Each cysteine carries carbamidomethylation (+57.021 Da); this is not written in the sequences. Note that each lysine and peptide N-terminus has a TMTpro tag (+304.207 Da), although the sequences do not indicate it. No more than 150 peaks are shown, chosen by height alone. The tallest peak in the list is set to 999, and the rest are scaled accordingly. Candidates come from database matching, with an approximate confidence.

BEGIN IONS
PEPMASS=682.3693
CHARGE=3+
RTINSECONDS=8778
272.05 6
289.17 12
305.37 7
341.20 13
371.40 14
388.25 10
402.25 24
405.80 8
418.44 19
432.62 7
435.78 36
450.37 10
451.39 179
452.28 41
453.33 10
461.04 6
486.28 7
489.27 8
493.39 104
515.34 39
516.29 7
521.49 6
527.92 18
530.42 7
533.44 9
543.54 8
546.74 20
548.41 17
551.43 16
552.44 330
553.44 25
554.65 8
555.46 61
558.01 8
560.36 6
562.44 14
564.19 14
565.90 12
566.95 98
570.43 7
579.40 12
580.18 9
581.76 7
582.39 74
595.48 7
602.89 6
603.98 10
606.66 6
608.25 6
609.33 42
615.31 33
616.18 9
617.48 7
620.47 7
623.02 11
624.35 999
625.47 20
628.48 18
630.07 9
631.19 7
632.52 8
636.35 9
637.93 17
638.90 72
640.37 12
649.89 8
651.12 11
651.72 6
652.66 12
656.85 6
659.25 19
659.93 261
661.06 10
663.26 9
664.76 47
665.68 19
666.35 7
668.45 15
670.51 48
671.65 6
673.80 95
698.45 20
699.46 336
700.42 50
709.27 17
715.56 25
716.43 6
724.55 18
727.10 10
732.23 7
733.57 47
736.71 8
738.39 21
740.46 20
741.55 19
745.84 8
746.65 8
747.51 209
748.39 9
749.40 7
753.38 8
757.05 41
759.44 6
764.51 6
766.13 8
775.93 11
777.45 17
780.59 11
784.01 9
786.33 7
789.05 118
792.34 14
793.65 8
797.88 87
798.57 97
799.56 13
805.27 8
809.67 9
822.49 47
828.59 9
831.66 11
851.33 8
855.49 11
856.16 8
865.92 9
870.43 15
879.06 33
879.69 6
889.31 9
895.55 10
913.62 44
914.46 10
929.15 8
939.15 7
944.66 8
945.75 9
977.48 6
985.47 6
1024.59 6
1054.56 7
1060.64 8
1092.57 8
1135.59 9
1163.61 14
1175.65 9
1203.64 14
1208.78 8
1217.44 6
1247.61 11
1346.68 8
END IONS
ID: LHWEDFDVFTK
Confidence: 99%
Runners-up: -
Mass error: -2.7 ppm; Intensity explained: 60%; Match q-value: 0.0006; Measured neutral mass: 2044.086 Da
Ion assignments: 435.78 [b4++], 451.39 [y1], 452.28 [y1 M+1], 493.39 [b5++], 552.44 [y2], 553.44 [y2 M+1], 555.46 [b2], 566.95 [b6++], 624.35 [b7++], 673.80 [b8++], 699.46 [y3], 700.42 [y3 M+1], 738.39 [b9-H2O++], 747.51 [b9++], 789.05 [b10-H2O++], 797.88 [b10++], 798.57 [y4], 799.56 [y4 M+1], 913.62 [y5], 914.46 [y5 M+1]

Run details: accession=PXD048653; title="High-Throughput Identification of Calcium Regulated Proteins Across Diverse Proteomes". Taxon: Homo sapiens. Protease used: trypsin. Mass spectrometer: Orbitrap Eclipse. Fragmentation method: CID. Fragments were measured at unit resolution, so match them within 0.5 m/z.